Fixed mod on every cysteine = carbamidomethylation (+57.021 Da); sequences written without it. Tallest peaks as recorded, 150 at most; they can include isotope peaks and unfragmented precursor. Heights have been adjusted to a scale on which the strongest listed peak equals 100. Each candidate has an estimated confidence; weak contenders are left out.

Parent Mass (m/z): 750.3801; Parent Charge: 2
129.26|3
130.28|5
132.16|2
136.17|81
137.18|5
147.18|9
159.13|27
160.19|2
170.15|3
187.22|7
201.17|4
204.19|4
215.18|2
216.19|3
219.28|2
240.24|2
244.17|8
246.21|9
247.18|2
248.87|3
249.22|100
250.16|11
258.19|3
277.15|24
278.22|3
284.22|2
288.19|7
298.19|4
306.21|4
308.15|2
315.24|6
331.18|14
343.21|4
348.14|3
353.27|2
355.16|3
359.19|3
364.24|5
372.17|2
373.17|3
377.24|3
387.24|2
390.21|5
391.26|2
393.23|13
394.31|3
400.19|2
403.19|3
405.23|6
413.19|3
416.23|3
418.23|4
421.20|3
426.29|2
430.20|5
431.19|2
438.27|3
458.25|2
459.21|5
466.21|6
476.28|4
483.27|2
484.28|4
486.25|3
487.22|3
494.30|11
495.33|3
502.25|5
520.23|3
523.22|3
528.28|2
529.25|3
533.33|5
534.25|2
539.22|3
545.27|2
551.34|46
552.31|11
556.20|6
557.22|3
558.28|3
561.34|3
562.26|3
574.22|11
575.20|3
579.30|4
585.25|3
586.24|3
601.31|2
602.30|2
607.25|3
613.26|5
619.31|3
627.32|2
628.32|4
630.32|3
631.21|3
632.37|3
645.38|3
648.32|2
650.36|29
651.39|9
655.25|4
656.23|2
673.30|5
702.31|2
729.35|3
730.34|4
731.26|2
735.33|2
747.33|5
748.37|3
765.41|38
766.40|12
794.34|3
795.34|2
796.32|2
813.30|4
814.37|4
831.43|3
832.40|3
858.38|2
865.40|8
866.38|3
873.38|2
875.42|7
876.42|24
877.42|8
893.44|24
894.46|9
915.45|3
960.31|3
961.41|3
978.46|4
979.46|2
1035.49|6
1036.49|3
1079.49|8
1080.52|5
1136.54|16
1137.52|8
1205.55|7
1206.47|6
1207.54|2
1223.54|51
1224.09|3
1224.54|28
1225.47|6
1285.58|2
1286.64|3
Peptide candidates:
1. YISGWQDVGTFVK (confidence 99%)
Modified residues: none; Molecular formula: C71H102N16O20; Monoisotopic mass: 1498.7456 Da; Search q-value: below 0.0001; Protein: ATP-binding region, ATPase-like (Tery_4127, Q10X89); Location: 353-365; Precursor neutral mass: 1498.746 Da; Residues whose order the peaks leave open: Y1-I2
Assigned peaks: 249.22 = a(2); 1223.54 = y(11); 551.34 = y(5); 765.41 = y(7); 650.36 = y(6); 159.13 = imm. W; 277.15 = b(2); 876.42 = y(8)-17; 893.44 = y(8); 1136.54 = y(10); 393.23 = y(3); 766.40 = y(7)+i; 494.30 = y(4); 552.31 = y(5)+i; 894.46 = y(8)+i; 651.39 = y(6)+i; 147.18 = y(1); 246.21 = y(2); 877.42 = y(8)-17+i; 1079.49 = y(9); 1137.52 = y(10)+i; 1205.55 = y(11)-18; 875.42 = y(8)-18; 364.24 = b(3); 1080.52 = y(9)+i; 533.33 = y(5)-18; 476.28 = y(4)-18; 579.30 = a(5); 632.37 = y(6)-18; 495.33 = y(4)+i; 607.25 = b(5); 403.19 = b(4)-18; 421.20 = b(4); 394.31 = y(3)+i; 735.33 = b(6)

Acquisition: The sample derives from Trichodesmium erythraeum IMS101. Conditions of this sample: strain: IMS101. Digestion of the proteins employed trypsin. Data acquired on Orbitrap Fusion. Expect fragment mass errors of up to 0.5 m/z.